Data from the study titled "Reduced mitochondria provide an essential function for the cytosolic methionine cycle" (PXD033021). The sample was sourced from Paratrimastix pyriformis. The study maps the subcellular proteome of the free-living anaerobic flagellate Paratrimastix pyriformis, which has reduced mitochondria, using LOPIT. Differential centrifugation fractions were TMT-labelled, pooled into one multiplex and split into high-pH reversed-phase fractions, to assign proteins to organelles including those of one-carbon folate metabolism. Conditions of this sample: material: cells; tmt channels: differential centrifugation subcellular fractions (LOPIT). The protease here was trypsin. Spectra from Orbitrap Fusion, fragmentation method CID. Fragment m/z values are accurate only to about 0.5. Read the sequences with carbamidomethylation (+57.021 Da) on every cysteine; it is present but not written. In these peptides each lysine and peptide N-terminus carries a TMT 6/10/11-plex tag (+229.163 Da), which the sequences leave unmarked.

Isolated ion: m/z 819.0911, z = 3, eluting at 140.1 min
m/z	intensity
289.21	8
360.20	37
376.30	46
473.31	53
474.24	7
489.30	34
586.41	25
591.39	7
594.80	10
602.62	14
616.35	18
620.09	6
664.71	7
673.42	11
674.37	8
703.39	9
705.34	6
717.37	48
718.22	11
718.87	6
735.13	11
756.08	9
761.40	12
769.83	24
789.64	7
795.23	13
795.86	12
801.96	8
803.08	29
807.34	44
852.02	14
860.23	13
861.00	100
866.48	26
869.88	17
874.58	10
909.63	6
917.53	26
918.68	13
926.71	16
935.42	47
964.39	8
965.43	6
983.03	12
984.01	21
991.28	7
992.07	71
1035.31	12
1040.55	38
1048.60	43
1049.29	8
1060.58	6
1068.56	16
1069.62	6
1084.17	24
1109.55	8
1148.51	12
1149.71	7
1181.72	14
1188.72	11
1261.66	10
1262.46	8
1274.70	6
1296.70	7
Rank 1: SLVMTLGEGASANEMDMLK
Certainty: confident
Mods: only the fixed ones
Theoretical neutral mass: 2454.2574 Da
Mass error: -2.4 ppm
Matched intensity: 31%
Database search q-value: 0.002
Species: Paratrimastix pyriformis
Measured neutral mass: 2454.251 Da
Peak labels: b15^2+ = 861.00 | y1 = 376.30 | b18^2+ = 1040.55 | y2 = 489.30 | y5 = 866.48 | b17^2+ = 984.01 | b15-18^2+ = 852.02 | b14^2+ = 795.23 | b5 = 761.40 | b10 = 1188.72 | b6 = 874.58 | b10^2+ = 594.80 | y7 = 1109.55 | y16^2+ = 964.39 | a1 = 289.21 | b16-18^2+ = 909.63 | b8 = 1060.58